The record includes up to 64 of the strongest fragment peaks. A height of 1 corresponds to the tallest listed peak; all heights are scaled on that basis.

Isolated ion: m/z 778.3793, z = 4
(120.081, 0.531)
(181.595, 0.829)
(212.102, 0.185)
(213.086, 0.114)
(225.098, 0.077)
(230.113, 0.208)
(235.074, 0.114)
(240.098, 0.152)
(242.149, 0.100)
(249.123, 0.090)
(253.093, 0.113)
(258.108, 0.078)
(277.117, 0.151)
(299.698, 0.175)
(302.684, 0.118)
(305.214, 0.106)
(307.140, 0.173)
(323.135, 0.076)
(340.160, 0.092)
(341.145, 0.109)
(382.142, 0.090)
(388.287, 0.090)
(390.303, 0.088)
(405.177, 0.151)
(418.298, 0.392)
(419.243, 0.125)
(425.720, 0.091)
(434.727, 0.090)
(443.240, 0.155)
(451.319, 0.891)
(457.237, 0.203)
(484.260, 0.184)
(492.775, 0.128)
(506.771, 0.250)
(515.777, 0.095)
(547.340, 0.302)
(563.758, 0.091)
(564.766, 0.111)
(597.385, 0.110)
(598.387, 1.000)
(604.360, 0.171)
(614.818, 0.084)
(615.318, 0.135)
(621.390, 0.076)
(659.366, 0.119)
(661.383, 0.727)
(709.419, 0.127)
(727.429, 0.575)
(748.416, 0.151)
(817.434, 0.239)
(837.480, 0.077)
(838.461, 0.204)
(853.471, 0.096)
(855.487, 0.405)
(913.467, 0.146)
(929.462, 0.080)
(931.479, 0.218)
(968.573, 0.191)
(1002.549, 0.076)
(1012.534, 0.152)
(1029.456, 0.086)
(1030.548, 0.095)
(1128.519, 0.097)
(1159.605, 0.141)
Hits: {"(tmtpro)-IEGGSS(ph)NVFSM(ox)FEQTQIQEFK(tmtpro)": "95%"}
Molecular formula: C122[13C]14H211N28[15N]4O46PS; Cleavages seen: 12 of 20; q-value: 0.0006; Measured neutral mass: 3109.488 Da
Marked peaks:
120.081,immonium F
212.102,internal QT-H2O
230.113,internal QT
235.074,internal SM(ox)
240.098,internal EQ-H2O
242.149,internal QI
249.123,internal FE-CO
258.108,internal EQ
277.117,internal FE
299.698,y2++
305.214,cleaved tag
382.142,internal FSM(ox)
390.303,a1
405.177,internal FEQ
418.298,b1
419.243,y4-H2O++
451.319,y1
547.340,b2
598.387,y2
604.360,b3
661.383,b4
709.419,y3-H2O
727.429,y3
748.416,b5
817.434,b6-H3PO4
837.480,y4-H2O
838.461,y4-NH3
855.487,y4
931.479,b7-H3PO4
968.573,y5
1029.456,b7
1030.548,b8-H3PO4
1128.519,b8

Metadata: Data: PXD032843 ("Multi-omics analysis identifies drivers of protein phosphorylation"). Species: Mus musculus. Experimental condition: strain: Collaborative Cross strains (mixed in multiplex); material: heart; treatment: fasted 6 hours; extract: Fe-NTA phosphopeptide enrichment; multiplexed samples: male and female mice of 58 Collaborative Cross strains plus pooled reference. Protein digestion was performed with trypsin. Dissociation method: HCD.